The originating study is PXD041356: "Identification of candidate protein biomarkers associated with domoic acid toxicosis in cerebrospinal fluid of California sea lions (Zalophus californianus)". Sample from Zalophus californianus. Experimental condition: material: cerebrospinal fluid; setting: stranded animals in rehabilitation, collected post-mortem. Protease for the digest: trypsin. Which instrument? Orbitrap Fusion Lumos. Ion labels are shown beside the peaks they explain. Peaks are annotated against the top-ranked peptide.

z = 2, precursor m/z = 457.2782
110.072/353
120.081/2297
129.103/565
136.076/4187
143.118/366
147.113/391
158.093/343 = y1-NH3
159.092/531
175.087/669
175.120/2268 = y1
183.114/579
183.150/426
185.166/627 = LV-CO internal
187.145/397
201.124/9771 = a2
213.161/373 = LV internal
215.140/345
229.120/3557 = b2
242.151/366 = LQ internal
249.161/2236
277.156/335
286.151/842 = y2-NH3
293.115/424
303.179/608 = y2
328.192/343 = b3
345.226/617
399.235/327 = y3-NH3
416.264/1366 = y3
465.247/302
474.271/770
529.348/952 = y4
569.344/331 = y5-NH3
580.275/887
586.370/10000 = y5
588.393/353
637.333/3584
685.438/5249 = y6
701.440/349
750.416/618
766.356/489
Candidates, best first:
1) DLVGLLQR (99%)
Chemical formula: C40H72N12O12
Precursor mass error: +2.8 ppm
Source protein: Phospholysine phosphohistidine inorganic pyrophosphate phosphatase (LOC113923897, A0A6J2DBC4)
Residues whose order the peaks leave open: D1-L2